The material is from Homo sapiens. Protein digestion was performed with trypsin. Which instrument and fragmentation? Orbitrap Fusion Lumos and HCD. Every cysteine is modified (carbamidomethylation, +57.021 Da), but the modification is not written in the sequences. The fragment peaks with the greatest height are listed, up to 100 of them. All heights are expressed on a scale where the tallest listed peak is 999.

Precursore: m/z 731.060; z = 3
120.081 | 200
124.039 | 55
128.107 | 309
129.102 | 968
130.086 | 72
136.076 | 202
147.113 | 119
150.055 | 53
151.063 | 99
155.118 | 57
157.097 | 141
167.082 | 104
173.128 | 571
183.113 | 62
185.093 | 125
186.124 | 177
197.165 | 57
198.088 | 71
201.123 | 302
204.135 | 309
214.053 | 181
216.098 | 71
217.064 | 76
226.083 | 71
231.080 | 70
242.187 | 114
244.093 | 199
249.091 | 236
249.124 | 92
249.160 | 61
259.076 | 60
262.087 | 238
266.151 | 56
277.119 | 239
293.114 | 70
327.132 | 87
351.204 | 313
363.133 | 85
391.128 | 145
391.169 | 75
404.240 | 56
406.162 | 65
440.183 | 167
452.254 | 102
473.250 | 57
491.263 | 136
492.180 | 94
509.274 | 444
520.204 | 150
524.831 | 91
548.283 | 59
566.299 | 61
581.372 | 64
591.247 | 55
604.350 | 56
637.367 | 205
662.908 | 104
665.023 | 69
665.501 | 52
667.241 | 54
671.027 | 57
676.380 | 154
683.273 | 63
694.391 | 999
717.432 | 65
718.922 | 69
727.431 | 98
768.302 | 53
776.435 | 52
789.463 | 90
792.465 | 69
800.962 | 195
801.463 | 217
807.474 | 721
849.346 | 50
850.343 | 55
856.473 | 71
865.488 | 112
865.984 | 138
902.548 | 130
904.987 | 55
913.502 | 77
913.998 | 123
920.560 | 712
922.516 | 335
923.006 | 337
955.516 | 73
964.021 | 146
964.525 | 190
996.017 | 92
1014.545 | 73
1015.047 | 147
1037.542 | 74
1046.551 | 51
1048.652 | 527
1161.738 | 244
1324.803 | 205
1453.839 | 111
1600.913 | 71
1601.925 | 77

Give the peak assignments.
147.113 -> y1 +K | 204.135 -> y2 +G | 351.204 -> y3 +F | 452.254 -> y4 +T | 509.274 -> y5 +G | 637.367 -> y6 +K | 694.391 -> y7 +G | 807.474 -> y8 +L | 404.240 -> y8++ | 920.560 -> y9 +L | 1048.652 -> y10 +K | 524.831 -> y10++ | 1161.738 -> y11 +L | 581.372 -> y11++ | 1324.803 -> y12 +Y | 662.908 -> y12++ | 1453.839 -> y13 +E | 727.431 -> y13++ | 1600.913 -> y14 +F | 800.962 -> y14++ | 865.488 -> y15++ +E | 922.516 -> y16++ +N | 996.017 -> y17++ +M[+15.9949] | 1046.551 -> y18++ +T | 201.123 -> b2 +VT | 591.247 -> b5 +M[+15.9949]NE | 129.102 -> y1-H2O | 130.086 -> y1-NH3 | 186.124 -> y2-H2O | 491.263 -> y5-H2O | 676.380 -> y7-H2O | 789.463 -> y8-H2O | 902.548 -> y9-H2O | 718.922 -> y13-NH3++ | 856.473 -> y15-H2O++ | 913.502 -> y16-H2O++ | 913.998 -> y16-NH3++ | 964.021 -> y17-CH4SO++ | 1014.545 -> y18-CH4SO++ | 1037.542 -> y18-H2O++ | 183.113 -> b2-H2O | 849.346 -> b7-H2O | 850.343 -> b7-NH3 | 173.128 -> a2 | 216.098 -> int(NE-CO) | 226.083 -> int(NE-H2O) | 231.080 -> int(TM[+15.9949]-H2O) | 242.187 -> int(LK) | 244.093 -> int(NE) | 249.091 -> int(TM[+15.9949]) | 249.124 -> int(TF) | 262.087 -> int(M[+15.9949]N) | 277.119 -> int(EF) | 293.114 -> int(EY) | 363.133 -> int(TM[+15.9949]N) | 391.128 -> int(M[+15.9949]NE) | 406.162 -> int(EFE) | 440.183 -> int(FEY) | 492.180 -> int(TM[+15.9949]NE) | 520.204 -> int(NEFE) | 120.081 -> imm(F) | 136.076 -> imm(Y) | 801.463 -> y14++ isotope | 865.984 -> y15++ isotope | 964.525 -> y17-CH4SO++ isotope | 1015.047 -> y18-CH4SO++ isotope | 1601.925 -> y14 isotope

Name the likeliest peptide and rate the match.
1. VTM[+15.9949]NEFEYLKLLGKGTFGK: 0.99

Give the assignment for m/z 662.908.
Peak m/z 662.908 -> y12++: the last 12 residues (YLKLLGKGTFGK), charge 2+.

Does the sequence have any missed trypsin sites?
Total missed: 2 (after K10 and K14).

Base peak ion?
You are looking at y7 at m/z 694.391, which corresponds to the last 7 residues (GKGTFGK), charge 1+.